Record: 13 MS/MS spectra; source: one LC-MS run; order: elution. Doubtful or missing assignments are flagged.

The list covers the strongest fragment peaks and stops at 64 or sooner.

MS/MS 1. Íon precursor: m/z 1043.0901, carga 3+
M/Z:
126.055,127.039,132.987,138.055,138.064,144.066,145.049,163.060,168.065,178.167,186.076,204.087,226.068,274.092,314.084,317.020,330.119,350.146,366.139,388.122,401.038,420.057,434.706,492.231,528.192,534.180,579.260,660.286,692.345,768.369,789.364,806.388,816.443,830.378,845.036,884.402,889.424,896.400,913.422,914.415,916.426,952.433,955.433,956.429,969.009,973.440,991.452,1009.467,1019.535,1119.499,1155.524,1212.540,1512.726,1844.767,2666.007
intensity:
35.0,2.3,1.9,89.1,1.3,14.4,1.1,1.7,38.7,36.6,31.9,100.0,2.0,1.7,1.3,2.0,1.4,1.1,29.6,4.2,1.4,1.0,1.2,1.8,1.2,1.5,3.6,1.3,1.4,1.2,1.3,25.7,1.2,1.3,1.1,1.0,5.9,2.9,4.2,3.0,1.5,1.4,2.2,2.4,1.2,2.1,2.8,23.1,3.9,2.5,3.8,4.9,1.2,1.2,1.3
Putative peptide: NISSEEK plus an N-glycan near 2321 Da; its composition is open, probability 0.90
Peak assignments: 492.231 y4+ | 579.260 y5+ | 692.345 y6+ | 660.286 b6+ | 138.055 oxonium HexNAc fragment | 144.066 oxonium HexNAc fragment | 168.065 oxonium HexNAc-2H2O | 186.076 oxonium HexNAc-H2O | 204.087 oxonium HexNAc | 366.139 oxonium HexHexNAc | 528.192 oxonium Hex2HexNAc | 806.388 Y0+ | 1009.467 Y1+ | 1155.524 Y1+Fuc+ | 1212.540 Y2+

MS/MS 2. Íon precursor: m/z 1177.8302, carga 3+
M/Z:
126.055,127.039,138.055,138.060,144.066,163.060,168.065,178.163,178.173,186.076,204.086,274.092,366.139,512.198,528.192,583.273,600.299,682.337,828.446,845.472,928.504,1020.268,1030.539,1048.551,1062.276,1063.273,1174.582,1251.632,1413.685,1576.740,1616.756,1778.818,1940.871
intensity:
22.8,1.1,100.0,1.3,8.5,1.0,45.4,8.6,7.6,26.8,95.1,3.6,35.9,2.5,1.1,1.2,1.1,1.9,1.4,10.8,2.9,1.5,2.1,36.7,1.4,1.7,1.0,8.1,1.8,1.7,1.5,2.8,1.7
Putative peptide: no confident match

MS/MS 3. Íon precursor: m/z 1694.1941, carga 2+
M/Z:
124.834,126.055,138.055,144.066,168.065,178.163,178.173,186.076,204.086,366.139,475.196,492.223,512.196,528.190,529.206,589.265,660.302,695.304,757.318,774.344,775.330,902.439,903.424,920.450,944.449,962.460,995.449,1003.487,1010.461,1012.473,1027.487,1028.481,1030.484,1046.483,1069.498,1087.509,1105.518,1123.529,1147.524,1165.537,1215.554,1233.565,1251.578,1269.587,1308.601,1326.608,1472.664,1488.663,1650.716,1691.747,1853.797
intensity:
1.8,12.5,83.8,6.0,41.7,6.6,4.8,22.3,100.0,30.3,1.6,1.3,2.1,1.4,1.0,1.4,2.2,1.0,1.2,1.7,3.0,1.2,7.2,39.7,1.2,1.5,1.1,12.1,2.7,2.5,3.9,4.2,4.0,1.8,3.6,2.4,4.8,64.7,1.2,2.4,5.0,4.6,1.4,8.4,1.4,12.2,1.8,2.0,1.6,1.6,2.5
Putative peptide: LSVEC(cam)ANK carrying about 2467 Da of N-glycan of unsettled composition, probability 0.90
Peak assignments: 492.223 y4+ | 589.265 b5+ | 660.302 b6+ | 774.344 b7+ | 475.196 y4-NH3+ | 757.318 b7-NH3+ | 138.055 oxonium HexNAc fragment | 144.066 oxonium HexNAc fragment | 168.065 oxonium HexNAc-2H2O | 186.076 oxonium HexNAc-H2O | 204.086 oxonium HexNAc | 366.139 oxonium HexHexNAc | 512.196 oxonium HexHexNAcFuc | 528.190 oxonium Hex2HexNAc | 920.450 Y0+ | 1123.529 Y1+ | 1269.587 Y1+Fuc+ | 1326.608 Y2+ | 1472.664 Y2+Fuc+ | 1488.663 Y3+ | 1650.716 Y4+

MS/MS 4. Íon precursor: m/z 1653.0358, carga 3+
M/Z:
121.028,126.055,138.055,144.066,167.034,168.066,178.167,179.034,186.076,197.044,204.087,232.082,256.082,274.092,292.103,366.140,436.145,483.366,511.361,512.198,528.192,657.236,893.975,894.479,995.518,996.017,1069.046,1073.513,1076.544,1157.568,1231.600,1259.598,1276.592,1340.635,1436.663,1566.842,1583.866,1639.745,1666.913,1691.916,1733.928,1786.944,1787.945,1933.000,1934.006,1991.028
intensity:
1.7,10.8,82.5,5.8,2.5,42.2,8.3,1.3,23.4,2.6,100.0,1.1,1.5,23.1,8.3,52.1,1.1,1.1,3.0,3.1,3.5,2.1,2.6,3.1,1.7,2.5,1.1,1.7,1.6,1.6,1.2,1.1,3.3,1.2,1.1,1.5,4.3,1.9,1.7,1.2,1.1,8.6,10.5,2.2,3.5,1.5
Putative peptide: no peptide assigned

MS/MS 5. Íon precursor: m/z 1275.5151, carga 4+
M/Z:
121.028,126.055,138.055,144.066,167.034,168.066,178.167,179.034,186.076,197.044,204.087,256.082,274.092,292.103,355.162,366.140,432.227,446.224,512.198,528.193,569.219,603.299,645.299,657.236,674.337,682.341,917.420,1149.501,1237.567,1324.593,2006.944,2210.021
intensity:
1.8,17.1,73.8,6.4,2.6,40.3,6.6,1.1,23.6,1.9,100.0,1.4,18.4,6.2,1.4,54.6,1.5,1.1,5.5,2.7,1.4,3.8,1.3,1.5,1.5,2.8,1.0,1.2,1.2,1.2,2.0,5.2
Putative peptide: AVISMLNETMNEAPEETK, glycosylated (about 3090 Da of glycan, composition uncertain), taking the precursor as the M+2 isotope peak, probability 0.90
Peak assignments: 603.299 y5+ | 674.337 y6+ | 917.420 y8+ | 1149.501 y10+ | 138.055 oxonium HexNAc fragment | 144.066 oxonium HexNAc fragment | 168.066 oxonium HexNAc-2H2O | 186.076 oxonium HexNAc-H2O | 204.087 oxonium HexNAc | 274.092 oxonium NeuAc-H2O | 292.103 oxonium NeuAc | 366.140 oxonium HexHexNAc | 512.198 oxonium HexHexNAcFuc | 528.193 oxonium Hex2HexNAc | 657.236 oxonium HexHexNAcNeuAc | 2006.944 Y0+ | 2210.021 Y1+

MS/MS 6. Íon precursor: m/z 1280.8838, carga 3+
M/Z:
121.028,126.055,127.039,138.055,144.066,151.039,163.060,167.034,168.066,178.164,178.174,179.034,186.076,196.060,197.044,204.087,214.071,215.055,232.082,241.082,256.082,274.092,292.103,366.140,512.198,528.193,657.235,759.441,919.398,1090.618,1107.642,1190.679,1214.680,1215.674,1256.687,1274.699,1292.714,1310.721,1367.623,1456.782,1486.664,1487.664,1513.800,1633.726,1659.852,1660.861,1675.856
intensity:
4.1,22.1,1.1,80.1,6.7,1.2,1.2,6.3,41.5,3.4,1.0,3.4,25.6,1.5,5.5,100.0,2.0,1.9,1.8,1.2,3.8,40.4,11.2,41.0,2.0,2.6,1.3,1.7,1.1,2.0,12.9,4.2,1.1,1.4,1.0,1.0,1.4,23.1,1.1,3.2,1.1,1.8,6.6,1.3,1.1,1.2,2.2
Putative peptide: no confident match

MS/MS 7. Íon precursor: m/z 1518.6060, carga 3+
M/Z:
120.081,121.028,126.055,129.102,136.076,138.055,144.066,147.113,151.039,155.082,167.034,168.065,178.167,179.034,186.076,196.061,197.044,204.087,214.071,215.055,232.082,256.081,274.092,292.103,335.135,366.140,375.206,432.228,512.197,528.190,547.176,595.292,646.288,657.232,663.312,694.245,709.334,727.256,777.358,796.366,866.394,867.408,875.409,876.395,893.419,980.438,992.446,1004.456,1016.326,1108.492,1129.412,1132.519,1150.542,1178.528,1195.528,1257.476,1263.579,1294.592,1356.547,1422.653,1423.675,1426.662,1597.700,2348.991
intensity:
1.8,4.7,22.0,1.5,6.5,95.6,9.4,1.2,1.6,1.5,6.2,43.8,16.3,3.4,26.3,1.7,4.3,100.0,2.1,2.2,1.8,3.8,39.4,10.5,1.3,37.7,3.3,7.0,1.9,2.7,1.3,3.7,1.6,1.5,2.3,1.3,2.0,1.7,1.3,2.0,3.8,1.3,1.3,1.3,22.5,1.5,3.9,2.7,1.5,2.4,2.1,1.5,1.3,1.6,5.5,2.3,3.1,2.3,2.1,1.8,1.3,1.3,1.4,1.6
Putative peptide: not identified

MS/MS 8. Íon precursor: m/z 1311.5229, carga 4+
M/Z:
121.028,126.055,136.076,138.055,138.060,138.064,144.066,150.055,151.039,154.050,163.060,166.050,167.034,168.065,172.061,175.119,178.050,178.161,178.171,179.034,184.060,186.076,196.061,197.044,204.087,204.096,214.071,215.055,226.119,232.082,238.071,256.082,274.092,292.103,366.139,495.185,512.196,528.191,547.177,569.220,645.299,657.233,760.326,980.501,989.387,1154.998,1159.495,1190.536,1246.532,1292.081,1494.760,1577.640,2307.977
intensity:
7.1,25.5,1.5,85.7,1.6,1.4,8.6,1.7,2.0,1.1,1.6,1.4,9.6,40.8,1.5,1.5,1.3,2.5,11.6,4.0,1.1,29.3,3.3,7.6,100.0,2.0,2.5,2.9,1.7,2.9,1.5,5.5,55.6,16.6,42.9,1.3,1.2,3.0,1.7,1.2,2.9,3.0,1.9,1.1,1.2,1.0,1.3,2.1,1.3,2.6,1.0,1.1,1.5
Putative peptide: FKLDWLGNC(cam)SGLNDDSYGYR carrying about 2862 Da of N-glycan of unsettled composition, taking the precursor as the M+1 isotope peak, probability 0.90
Peak assignments: 175.119 y1+ | 645.299 y5+ | 760.326 y6+ | 989.387 y8+ | 1159.495 y10+ | 1246.532 y11+ | 1577.640 y14+ | 138.055 oxonium HexNAc fragment | 144.066 oxonium HexNAc fragment | 168.065 oxonium HexNAc-2H2O | 186.076 oxonium HexNAc-H2O | 204.087 oxonium HexNAc | 274.092 oxonium NeuAc-H2O | 292.103 oxonium NeuAc | 366.139 oxonium HexHexNAc | 512.196 oxonium HexHexNAcFuc | 528.191 oxonium Hex2HexNAc | 657.233 oxonium HexHexNAcNeuAc | 1190.536 Y0++ | 1292.081 Y1++ | 136.076 immonium Y

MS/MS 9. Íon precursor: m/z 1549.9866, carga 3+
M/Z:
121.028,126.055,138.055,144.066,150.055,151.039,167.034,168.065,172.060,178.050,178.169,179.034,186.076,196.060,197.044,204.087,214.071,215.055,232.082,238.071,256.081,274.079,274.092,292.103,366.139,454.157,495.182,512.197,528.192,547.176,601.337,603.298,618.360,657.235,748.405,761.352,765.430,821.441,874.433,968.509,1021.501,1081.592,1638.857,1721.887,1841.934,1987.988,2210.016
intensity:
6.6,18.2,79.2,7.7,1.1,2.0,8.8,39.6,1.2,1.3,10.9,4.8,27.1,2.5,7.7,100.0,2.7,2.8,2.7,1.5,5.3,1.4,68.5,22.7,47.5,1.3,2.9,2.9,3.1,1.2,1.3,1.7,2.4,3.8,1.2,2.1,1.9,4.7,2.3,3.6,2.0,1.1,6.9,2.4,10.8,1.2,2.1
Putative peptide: MTQESALIFPFLN(HexNAc5Hex6Fuc1NeuAc3)K as its M+2 isotope, probability 0.90
Share of listed intensity explained: 81%
Stretches of unproven order: M1-L7, P10-K14
Peak assignments: 618.360 y5+ | 765.430 y6+ | 761.352 b7+ | 874.433 b8+ | 1021.501 b9+ | 601.337 y5-NH3+ | 748.405 y6-NH3+ | 138.055 oxonium HexNAc fragment | 144.066 oxonium HexNAc fragment | 168.065 oxonium HexNAc-2H2O | 186.076 oxonium HexNAc-H2O | 204.087 oxonium HexNAc | 274.092 oxonium NeuAc-H2O | 292.103 oxonium NeuAc | 366.139 oxonium HexHexNAc | 512.197 oxonium HexHexNAcFuc | 528.192 oxonium Hex2HexNAc | 657.235 oxonium HexHexNAcNeuAc | 1638.857 Y0+ | 1841.934 Y1+ | 1987.988 Y1+Fuc+

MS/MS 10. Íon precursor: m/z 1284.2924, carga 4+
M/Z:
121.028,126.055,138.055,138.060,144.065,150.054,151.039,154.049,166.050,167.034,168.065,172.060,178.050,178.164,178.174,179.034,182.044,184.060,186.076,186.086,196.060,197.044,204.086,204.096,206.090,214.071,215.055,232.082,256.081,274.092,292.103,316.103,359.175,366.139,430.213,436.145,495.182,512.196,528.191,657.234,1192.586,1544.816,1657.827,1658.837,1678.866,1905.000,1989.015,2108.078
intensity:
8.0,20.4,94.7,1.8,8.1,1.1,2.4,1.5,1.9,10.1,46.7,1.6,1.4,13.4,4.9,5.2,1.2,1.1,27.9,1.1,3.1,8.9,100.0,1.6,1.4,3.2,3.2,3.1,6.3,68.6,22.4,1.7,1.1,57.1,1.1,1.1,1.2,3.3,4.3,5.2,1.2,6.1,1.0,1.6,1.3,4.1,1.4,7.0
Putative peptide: LMNAPLYLAEWQNITK plus an N-glycan near 3227 Da; its composition is open, taking the precursor as the M+2 isotope peak, probability 0.90
Peak assignments: 359.175 b3+ | 430.213 b4+ | 1657.827 b14+ | 138.055 oxonium HexNAc fragment | 144.065 oxonium HexNAc fragment | 168.065 oxonium HexNAc-2H2O | 186.076 oxonium HexNAc-H2O | 204.086 oxonium HexNAc | 274.092 oxonium NeuAc-H2O | 292.103 oxonium NeuAc | 366.139 oxonium HexHexNAc | 512.196 oxonium HexHexNAcFuc | 528.191 oxonium Hex2HexNAc | 657.234 oxonium HexHexNAcNeuAc | 1905.000 Y0+ | 2108.078 Y1+ | 186.086 int(NA) | 1658.837 b14+ M+1

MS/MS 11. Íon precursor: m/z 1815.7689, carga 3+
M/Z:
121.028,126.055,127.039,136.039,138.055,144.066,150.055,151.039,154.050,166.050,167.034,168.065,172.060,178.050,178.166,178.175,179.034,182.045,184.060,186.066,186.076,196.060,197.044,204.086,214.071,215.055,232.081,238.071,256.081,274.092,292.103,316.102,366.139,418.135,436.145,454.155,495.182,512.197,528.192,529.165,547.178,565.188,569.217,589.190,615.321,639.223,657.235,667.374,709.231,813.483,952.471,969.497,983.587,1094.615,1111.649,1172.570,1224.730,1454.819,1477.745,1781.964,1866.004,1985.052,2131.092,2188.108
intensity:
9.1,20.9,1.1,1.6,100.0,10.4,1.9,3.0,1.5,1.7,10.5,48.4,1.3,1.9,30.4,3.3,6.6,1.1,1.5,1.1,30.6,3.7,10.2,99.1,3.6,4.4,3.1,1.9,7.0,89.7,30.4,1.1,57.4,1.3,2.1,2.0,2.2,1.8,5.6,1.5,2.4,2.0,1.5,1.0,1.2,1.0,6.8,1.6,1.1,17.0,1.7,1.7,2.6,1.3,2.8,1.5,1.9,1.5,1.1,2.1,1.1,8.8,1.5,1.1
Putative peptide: NN(HexNAc6Hex7Fuc1NeuAc4)VTEIQGIPGAASGLIK, probability 0.90
Share of listed intensity explained: 76%
Stretches of unproven order: N1-V3, T4-E5, G8-I9, P10-K18
Peak assignments: 813.483 y9+ | 983.587 y11+ | 1111.649 y12+ | 1224.730 y13+ | 1454.819 y15+ | 969.497 b9+ | 1094.615 y12-NH3+ | 952.471 b9-NH3+ | 138.055 oxonium HexNAc fragment | 144.066 oxonium HexNAc fragment | 168.065 oxonium HexNAc-2H2O | 186.076 oxonium HexNAc-H2O | 204.086 oxonium HexNAc | 274.092 oxonium NeuAc-H2O | 292.103 oxonium NeuAc | 366.139 oxonium HexHexNAc | 512.197 oxonium HexHexNAcFuc | 528.192 oxonium Hex2HexNAc | 657.235 oxonium HexHexNAcNeuAc | 1781.964 Y0+ | 1985.052 Y1+

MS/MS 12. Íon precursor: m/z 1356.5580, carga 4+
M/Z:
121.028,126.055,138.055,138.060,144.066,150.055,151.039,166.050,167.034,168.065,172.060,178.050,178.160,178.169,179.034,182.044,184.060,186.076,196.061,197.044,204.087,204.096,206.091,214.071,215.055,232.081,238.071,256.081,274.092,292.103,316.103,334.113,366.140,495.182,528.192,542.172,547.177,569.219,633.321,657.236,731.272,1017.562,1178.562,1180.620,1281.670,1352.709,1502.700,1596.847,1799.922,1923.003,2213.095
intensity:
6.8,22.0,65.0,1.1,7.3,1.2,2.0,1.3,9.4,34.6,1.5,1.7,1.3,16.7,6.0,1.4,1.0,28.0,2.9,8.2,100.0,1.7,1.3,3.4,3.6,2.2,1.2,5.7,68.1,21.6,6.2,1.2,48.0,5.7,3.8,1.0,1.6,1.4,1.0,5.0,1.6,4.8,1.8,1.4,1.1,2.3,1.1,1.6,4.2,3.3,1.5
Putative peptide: none found

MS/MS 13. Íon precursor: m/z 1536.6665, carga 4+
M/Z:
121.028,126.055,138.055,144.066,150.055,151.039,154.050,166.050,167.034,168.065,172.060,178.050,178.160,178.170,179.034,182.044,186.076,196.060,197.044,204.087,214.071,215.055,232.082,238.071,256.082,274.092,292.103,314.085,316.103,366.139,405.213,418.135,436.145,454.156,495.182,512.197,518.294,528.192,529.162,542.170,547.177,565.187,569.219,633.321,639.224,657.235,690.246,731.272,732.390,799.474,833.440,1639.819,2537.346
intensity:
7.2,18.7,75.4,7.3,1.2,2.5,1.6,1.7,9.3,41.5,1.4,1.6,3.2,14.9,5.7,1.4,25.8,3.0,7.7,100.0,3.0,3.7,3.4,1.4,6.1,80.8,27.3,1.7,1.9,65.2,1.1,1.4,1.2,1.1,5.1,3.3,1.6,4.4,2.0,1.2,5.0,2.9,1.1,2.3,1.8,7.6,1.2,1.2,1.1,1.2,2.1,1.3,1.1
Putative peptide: none found

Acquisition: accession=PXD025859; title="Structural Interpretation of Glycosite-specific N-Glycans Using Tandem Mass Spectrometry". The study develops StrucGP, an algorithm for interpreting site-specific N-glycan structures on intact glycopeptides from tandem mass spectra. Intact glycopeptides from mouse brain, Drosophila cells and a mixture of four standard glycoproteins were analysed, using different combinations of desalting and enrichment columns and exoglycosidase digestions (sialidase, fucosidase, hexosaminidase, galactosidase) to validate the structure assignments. Proteins reduced (DTT), alkylated (iodoacetamide), trypsin digested twice, desalted on C18/HLB; intact glycopeptides enriched by Oasis MAX and/or ZIC-HILIC in different orders; some treated with exoglycosidases; LC-MS/MS on Orbitrap Fusion Lumos with stepped collision energy. The sample: organism: Mus musculus; material: brain; treatment: untreated; extract: C18 desalting, MAX then HILIC glycopeptide enrichment. Digest: trypsin. Setup: Orbitrap Fusion Lumos, HCD.